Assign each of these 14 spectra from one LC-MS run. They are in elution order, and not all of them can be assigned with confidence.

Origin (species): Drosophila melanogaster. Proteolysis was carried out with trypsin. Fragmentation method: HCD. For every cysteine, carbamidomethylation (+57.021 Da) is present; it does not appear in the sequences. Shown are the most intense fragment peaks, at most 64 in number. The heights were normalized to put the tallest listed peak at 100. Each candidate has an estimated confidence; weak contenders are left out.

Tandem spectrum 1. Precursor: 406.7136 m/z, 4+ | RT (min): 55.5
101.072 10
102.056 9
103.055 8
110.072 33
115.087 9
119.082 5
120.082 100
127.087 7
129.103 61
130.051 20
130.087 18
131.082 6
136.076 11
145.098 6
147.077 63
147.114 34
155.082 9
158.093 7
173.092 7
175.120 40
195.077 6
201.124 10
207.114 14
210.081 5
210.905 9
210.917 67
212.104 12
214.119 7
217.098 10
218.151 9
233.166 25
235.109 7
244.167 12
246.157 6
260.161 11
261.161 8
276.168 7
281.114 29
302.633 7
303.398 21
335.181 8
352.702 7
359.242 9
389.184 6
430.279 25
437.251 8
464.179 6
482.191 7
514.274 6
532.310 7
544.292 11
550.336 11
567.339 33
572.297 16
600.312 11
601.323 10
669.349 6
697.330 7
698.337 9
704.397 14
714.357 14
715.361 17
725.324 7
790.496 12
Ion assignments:
- imm(Q), 101.072
- imm(H), 110.072
- imm(F), 120.082
- y1-NH3, 158.093
- y1, 175.120
- a2, 207.114
- b2-H2O, 217.098
- b2, 235.109
- y2, 246.157
- y6++, 352.702
- y3, 359.242
- b4-H2O, 389.184
- y4, 430.279
- y10++, 544.292
- y5, 567.339
- y6, 704.397
- b14-H2O++, 715.361
Leading candidate: FSATQPNATHHALAR isolated at M+2
Estimated probability: 99%
Share of listed intensity explained: 34% | Cleavages seen: 8 of 14 | Measured neutral mass: 1622.825 Da (M+2 peak)

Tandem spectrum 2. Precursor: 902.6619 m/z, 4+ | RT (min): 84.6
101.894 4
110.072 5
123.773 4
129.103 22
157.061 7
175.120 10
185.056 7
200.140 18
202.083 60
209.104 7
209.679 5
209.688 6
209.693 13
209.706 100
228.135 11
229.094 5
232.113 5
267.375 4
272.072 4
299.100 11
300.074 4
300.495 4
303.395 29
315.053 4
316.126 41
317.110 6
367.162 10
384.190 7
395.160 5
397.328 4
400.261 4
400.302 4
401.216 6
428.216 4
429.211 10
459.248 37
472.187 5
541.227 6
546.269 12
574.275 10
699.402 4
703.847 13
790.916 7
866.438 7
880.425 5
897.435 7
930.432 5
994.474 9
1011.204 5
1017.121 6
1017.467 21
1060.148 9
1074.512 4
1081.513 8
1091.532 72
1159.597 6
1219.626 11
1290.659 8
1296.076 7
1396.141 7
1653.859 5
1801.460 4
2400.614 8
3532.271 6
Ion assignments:
- imm(H), 110.072
- y1, 175.120
- b2-NH3, 185.056
- internal AK, 200.140
- b2, 202.083
- internal NL, 228.135
- internal NN, 229.094
- b3-NH3, 299.100
- b3, 316.126
- a4, 401.216
- b4, 429.211
- y3, 459.248
- b5-NH3, 541.227
- y8++, 546.269
- y4, 574.275
- y15++, 897.435
- y23+++, 930.432
- y7, 994.474
- b9, 1017.467
- y8-NH3, 1074.512
- y8, 1091.532
- y9, 1219.626
- y10, 1290.659
Leading candidate: SNNLECVTVCHMHTEGPGEYAKPEYKDHFR isolated at M+2
Estimated probability: 90%
Share of listed intensity explained: 50% | Cleavages seen: 13 of 29 | Measured neutral mass: 3606.618 Da (M+2 peak)

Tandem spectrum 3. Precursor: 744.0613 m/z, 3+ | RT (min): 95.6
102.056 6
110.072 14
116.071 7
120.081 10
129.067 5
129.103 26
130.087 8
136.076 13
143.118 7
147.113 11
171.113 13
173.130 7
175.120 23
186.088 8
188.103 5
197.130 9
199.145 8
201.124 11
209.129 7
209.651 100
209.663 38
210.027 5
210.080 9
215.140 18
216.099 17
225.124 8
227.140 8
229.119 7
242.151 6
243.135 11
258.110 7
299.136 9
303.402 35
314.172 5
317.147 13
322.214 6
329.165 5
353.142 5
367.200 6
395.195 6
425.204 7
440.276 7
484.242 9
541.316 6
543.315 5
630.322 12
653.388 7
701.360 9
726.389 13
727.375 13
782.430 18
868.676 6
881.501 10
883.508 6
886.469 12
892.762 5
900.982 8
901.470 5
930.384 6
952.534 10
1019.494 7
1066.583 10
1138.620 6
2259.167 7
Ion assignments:
- imm(E), 102.056
- imm(H), 110.072
- imm(Y), 136.076
- y1, 175.120
- a2, 188.103
- b2, 216.099
- b3-H2O, 299.136
- b3, 317.147
- y3, 440.276
- b5, 543.315
- b11-H2O++, 630.322
- y5, 653.388
- y6, 782.430
- y7, 881.501
- y8, 952.534
- y9, 1066.583
Leading candidate: TNTILEKEYANAVENVHKR isolated at M+1
Estimated probability: 85%
Other possibilities: TNTILEKEYAN[Deamidated]AVENVHKR (15%)
Either deamidation, or the instrument picked a heavier isotope.
Share of listed intensity explained: 25% | Cleavages seen: 10 of 18 | Measured neutral mass: 2229.162 Da (M+1 peak)

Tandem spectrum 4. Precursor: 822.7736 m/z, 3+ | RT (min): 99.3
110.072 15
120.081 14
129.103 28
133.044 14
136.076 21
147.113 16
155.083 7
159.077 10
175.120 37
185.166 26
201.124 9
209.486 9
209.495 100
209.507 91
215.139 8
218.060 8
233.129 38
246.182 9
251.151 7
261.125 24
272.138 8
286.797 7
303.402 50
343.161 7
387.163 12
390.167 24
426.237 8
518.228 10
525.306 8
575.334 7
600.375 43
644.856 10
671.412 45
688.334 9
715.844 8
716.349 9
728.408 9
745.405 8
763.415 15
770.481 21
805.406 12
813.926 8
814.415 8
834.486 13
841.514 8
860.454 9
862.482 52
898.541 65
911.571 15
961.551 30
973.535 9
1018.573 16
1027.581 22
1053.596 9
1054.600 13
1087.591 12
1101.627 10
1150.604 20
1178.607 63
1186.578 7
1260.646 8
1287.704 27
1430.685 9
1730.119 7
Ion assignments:
- y1-H2O, 129.103
- imm(C(cam)), 133.044
- imm(Y), 136.076
- y1, 147.113
- y2, 246.182
- internal PYE, 390.167
- internal PYEGA, 518.228
- b5, 575.334
- y6, 600.375
- y7, 671.412
- b7-H2O, 745.405
- b7, 763.415
- y8, 770.481
- a8, 834.486
- y9, 841.514
- b8, 862.482
- y10, 898.541
- b9, 961.551
- b10, 1018.573
- y11, 1027.581
- a11, 1150.604
- b11, 1178.607
- y13, 1287.704
Leading candidate: VRGYVSTVVGCPYEGAVAPSAVVK isolated at M+1
Estimated probability: 99%
Share of listed intensity explained: 46% | Cleavages seen: 14 of 23 | Measured neutral mass: 2465.299 Da (M+1 peak)

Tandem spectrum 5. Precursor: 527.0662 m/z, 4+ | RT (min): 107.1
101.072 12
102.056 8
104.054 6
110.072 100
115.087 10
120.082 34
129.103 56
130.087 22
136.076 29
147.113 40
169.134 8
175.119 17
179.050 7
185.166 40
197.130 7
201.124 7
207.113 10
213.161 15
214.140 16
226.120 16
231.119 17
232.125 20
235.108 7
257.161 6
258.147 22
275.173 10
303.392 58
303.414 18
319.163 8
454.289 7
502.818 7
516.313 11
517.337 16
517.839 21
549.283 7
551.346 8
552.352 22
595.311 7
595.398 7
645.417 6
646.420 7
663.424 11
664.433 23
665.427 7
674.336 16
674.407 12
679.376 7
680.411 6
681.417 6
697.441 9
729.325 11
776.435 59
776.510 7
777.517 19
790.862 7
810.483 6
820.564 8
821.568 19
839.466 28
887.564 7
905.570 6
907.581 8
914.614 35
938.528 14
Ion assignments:
- imm(Q), 101.072
- imm(E), 102.056
- imm(Y), 136.076
- y1, 175.119
- b8++, 454.289
- b9++, 502.818
- y4, 516.313
- b10++, 552.352
- y5, 679.376
- b6, 680.411
- b6 isotope, 681.417
- y6, 776.435
- b8, 907.581
Leading candidate: RVPVEVKVPVPQPYEVIR isolated at M+1
Estimated probability: 90%
Share of listed intensity explained: 18% | Cleavages seen: 8 of 17 | Measured neutral mass: 2104.236 Da (M+1 peak)

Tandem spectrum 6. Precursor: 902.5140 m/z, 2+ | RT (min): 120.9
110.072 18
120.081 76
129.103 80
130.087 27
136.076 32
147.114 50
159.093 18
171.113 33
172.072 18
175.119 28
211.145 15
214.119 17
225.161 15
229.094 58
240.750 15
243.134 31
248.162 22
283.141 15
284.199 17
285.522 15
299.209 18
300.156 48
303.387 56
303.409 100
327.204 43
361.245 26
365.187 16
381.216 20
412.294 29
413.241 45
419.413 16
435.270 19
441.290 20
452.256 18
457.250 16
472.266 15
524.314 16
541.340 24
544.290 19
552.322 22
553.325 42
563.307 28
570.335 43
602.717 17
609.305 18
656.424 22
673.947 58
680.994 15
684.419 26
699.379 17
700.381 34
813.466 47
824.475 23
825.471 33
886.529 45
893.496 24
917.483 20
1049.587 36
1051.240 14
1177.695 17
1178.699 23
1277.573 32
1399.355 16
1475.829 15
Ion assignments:
- y1-H2O, 129.103
- y1-NH3, 130.087
- imm(Y), 136.076
- y1, 147.114
- b2, 172.072
- internal GGV, 214.119
- b3, 229.094
- y2, 248.162
- y3, 361.245
- y5, 563.307
- b7-NH3, 609.305
- y8, 886.529
- p-NH3++, 893.496
- b9, 917.483
- y9, 1049.587
- y10, 1177.695
- y10 isotope, 1178.699
- y13, 1475.829
Leading candidate: NGGVGQLKYPLLSDLTK isolated at M+1
Estimated probability: 99%
Share of listed intensity explained: 30% | Cleavages seen: 10 of 16 | Measured neutral mass: 1803.013 Da (M+1 peak)

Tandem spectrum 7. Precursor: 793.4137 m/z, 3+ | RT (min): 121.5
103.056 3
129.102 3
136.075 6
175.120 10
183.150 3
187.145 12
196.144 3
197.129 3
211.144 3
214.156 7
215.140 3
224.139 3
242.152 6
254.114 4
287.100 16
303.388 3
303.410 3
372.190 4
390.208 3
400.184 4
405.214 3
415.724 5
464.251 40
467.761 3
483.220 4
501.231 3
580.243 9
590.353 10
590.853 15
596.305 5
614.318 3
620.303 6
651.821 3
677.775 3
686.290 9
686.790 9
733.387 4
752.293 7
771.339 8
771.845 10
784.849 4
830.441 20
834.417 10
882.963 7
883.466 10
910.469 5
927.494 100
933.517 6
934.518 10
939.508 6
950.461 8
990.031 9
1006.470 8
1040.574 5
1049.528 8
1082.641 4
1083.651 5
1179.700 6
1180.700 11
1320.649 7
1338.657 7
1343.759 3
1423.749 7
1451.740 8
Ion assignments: none
Leading candidate: unidentified
Measured neutral mass: 2377.219 Da

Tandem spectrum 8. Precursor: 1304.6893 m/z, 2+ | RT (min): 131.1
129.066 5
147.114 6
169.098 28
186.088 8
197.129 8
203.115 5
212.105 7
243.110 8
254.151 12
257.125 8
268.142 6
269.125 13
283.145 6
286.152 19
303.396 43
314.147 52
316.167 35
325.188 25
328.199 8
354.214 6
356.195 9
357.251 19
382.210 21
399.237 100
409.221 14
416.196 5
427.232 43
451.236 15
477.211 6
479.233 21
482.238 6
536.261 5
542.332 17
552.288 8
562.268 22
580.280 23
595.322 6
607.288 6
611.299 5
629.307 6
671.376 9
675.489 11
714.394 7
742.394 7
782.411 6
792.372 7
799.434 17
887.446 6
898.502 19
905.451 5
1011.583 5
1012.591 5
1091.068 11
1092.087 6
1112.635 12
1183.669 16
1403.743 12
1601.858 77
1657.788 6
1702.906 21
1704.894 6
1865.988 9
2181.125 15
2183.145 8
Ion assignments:
- b2, 129.066
- y1, 147.114
- internal PA, 169.098
- b3, 186.088
- internal GGAG, 243.110
- b4, 257.125
- a5, 286.152
- b5, 314.147
- internal PAF, 316.167
- y3, 357.251
- a6, 399.237
- b6-H2O, 409.221
- b6, 427.232
- internal PAFY, 479.233
- y6, 542.332
- internal PAFYT, 580.280
- b8, 595.322
- y7, 671.376
- a9, 714.394
- b9, 742.394
- y8-NH3, 782.411
- y8, 799.434
- b10-H2O, 887.446
- y9, 898.502
- b10, 905.451
- y10, 1011.583
- y10 isotope, 1012.591
- y21++, 1091.068
- y11, 1112.635
- y12, 1183.669
- y16, 1601.858
- y17, 1702.906
- y21, 2181.125
Leading candidate: AGGAGIPAFYTPTGYATLVQEGGAPIK isolated at M+1
Estimated probability: 99%
Share of listed intensity explained: 67% | Cleavages seen: 18 of 26 | Measured neutral mass: 2607.364 Da (M+1 peak)

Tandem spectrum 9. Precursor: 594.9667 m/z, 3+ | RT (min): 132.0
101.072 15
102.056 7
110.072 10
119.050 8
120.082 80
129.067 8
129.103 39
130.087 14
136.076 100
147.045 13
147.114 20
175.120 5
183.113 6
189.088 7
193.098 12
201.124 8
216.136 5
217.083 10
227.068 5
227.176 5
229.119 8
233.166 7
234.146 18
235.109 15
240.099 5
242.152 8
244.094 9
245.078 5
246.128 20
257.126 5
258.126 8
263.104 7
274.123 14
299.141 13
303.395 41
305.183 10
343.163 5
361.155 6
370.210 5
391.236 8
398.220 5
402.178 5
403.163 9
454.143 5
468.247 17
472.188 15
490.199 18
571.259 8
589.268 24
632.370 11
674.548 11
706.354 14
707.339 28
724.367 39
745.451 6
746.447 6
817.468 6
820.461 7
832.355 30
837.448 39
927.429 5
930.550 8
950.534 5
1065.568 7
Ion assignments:
- imm(Q), 101.072
- imm(E), 102.056
- y1-H2O, 129.103
- y1-NH3, 130.087
- imm(Y), 136.076
- y1, 147.114
- internal LS-H2O, 183.113
- internal SE-CO, 189.088
- internal LS, 201.124
- y2-H2O, 216.136
- internal SE, 217.083
- internal LI, 227.176
- internal EV, 229.119
- y2, 234.146
- internal YA, 235.109
- internal IQ, 242.152
- internal QD, 244.094
- a2, 246.128
- internal QQ, 257.126
- b2, 274.123
- y3, 305.183
- internal VQD, 343.163
- b3, 361.155
- internal IQQ, 370.210
- y4, 468.247
- b4-H2O, 472.188
- b4, 490.199
- b5-H2O, 571.259
- b5, 589.268
- y6-H2O, 706.354
- y6-NH3, 707.339
- y6, 724.367
- b7, 832.355
- y7, 837.448
- b8-H2O, 927.429
- y8, 950.534
- y9, 1065.568
Leading candidate: CLSEVQDLIQQYASK isolated at M+1
Estimated probability: 99%
Share of listed intensity explained: 66% | Cleavages seen: 12 of 14 | Measured neutral mass: 1781.878 Da (M+1 peak)

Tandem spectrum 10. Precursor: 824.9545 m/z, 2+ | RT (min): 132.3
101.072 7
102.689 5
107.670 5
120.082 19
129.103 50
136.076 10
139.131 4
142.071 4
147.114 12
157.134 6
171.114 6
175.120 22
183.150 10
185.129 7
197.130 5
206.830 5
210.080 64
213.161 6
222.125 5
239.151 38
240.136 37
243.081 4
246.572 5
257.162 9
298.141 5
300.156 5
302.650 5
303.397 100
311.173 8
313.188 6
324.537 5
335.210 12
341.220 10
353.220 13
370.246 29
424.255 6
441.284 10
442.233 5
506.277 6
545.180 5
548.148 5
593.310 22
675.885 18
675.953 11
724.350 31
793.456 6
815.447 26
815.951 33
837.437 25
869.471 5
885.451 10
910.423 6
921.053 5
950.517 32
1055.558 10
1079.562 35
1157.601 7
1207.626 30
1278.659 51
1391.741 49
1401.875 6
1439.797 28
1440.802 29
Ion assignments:
- a1, 101.072
- internal LA-CO, 157.134
- y1, 175.120
- internal LA, 185.129
- b2-H2O, 239.151
- b2-NH3, 240.136
- b2, 257.162
- internal LAQ, 313.188
- b3-NH3, 353.220
- b3, 370.246
- b4-NH3, 424.255
- b4, 441.284
- internal LAQE, 442.233
- y4, 506.277
- y5, 593.310
- y6, 724.350
- b7-H2O, 793.456
- p-H2O++, 815.447
- p-H2O++ isotope, 815.951
- y7, 837.437
- y8, 950.517
- y9, 1079.562
- y10, 1207.626
- y11, 1278.659
- y12, 1391.741
Leading candidate: QKLAQELLMSLSMR isolated at M+1
Estimated probability: 99%
Share of listed intensity explained: 51% | Cleavages seen: 10 of 13 | Measured neutral mass: 1647.894 Da (M+1 peak)

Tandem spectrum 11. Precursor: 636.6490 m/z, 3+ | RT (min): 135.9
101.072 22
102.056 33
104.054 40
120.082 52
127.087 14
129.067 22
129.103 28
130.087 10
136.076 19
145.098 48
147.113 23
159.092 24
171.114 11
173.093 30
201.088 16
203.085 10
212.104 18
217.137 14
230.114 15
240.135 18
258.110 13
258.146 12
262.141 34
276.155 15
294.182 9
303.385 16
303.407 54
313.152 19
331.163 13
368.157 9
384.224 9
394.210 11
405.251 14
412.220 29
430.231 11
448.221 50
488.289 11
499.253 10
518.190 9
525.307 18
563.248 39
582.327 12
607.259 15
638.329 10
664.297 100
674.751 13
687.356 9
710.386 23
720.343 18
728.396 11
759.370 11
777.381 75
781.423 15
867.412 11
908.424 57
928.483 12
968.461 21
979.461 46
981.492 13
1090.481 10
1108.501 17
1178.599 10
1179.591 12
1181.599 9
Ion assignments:
- internal AG-CO, 101.072
- imm(E), 102.056
- imm(M), 104.054
- internal AG, 129.067
- y1-H2O, 129.103
- y1-NH3, 130.087
- a2, 145.098
- y1, 147.113
- imm(W), 159.092
- internal IG, 171.114
- b2, 173.093
- internal AE, 201.088
- internal AM, 203.085
- b3-H2O, 212.104
- b3, 230.114
- internal GTV-H2O, 240.135
- internal GAE, 258.110
- internal GTV, 258.146
- y2, 262.141
- b4-H2O, 313.152
- b4, 331.163
- b5-H2O, 412.220
- b5, 430.231
- y3, 448.221
- internal TDWD, 518.190
- b6-H2O, 525.307
- y4, 563.248
- b7-H2O, 582.327
- y5, 664.297
- b9-H2O, 710.386
- b9, 728.396
- y6-H2O, 759.370
- y6, 777.381
- b10-H2O, 781.423
- y7, 908.424
- b11, 928.483
- y8, 979.461
- y9, 1108.501
Leading candidate: TAGTVIGAGAEAMLTDWDK isolated at M+1
Estimated probability: 99%
Share of listed intensity explained: 71% | Cleavages seen: 14 of 18 | Measured neutral mass: 1906.925 Da (M+1 peak)

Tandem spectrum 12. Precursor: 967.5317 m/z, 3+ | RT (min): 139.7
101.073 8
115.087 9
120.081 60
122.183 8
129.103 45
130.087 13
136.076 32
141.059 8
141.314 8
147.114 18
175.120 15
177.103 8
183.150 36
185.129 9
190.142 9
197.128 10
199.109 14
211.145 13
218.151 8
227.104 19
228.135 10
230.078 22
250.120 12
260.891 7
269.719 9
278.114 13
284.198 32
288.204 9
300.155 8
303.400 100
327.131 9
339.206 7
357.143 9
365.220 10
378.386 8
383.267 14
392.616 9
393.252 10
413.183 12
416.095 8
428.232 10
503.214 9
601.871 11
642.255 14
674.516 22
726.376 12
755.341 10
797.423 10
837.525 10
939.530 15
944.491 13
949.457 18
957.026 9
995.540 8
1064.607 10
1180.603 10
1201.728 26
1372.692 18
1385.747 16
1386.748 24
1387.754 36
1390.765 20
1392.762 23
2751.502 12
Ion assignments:
- imm(Q), 101.073
- imm(F), 120.081
- y1-H2O, 129.103
- y1-NH3, 130.087
- y1, 147.114
- y2, 218.151
- b2, 230.078
- b3, 327.131
- y3, 365.220
- internal PEW, 413.183
- internal WLQ, 428.232
- internal PFEE, 503.214
- b5, 642.255
- b6, 755.341
- y11, 1201.728
- y24++, 1392.762
Leading candidate: NDPEWLQAKPFEEIPKANILSLFAK isolated at M+2
Estimated probability: 90%
Share of listed intensity explained: 29% | Cleavages seen: 9 of 24 | Measured neutral mass: 2899.573 Da (M+2 peak)

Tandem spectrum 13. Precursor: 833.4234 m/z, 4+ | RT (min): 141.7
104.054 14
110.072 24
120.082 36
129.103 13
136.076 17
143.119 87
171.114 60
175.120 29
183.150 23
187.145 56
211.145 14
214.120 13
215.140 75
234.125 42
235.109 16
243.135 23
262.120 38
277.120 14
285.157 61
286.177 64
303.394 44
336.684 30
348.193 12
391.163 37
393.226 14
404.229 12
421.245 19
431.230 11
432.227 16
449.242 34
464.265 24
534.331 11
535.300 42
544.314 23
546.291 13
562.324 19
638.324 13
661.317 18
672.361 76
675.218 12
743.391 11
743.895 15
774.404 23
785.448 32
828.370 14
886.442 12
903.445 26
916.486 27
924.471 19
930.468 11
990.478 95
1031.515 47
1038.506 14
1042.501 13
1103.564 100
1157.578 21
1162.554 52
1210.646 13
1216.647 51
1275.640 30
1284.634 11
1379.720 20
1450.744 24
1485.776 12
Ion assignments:
- imm(M), 104.054
- imm(H), 110.072
- imm(F), 120.082
- a2, 143.119
- b2, 171.114
- y1, 175.120
- internal AAA, 214.120
- b3, 285.157
- y6++, 336.684
- internal NFE, 391.163
- y3, 393.226
- a4, 404.229
- b4, 432.227
- y4, 464.265
- y5, 535.300
- y11++, 638.324
- y6, 672.361
- y13++, 743.391
- y13++ isotope, 743.895
- y7, 785.448
- b8-H2O, 886.442
- y8, 916.486
- y9, 1031.515
- y10, 1162.554
- y11, 1275.640
- y13, 1485.776
Leading candidate: AVNFELETLGMRPEQEPILMDMIHAAAFR isolated at M+1
Estimated probability: 95%
Share of listed intensity explained: 44% | Cleavages seen: 14 of 28 | Measured neutral mass: 3329.664 Da (M+1 peak)

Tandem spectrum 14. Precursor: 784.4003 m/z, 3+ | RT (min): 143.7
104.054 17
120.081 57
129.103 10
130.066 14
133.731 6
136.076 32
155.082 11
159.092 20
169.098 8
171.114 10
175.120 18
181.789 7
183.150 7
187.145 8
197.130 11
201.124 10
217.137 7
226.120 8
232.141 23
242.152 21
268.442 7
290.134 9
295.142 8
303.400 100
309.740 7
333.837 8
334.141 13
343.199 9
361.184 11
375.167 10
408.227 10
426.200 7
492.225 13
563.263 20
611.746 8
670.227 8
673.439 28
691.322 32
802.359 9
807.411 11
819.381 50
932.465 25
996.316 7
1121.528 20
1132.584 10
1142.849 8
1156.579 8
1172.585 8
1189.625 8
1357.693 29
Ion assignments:
- imm(M), 104.054
- imm(Y), 136.076
- imm(W), 159.092
- internal PA, 169.098
- internal AV, 171.114
- y1, 175.120
- internal SL, 201.124
- internal PAG, 226.120
- y2, 232.141
- b3, 242.152
- b4, 343.199
- y3, 361.184
- y4, 492.225
- y5, 563.263
- y6, 691.322
- y7-NH3, 802.359
- b8, 807.411
- y7, 819.381
- y8, 932.465
- y10, 1132.584
- y11-NH3, 1172.585
- y13, 1357.693
Leading candidate: GALTYAVMWPAGSLIQQAMEGR isolated at M+1
Estimated probability: 99%
Share of listed intensity explained: 49% | Cleavages seen: 13 of 21 | Measured neutral mass: 2350.179 Da (M+1 peak)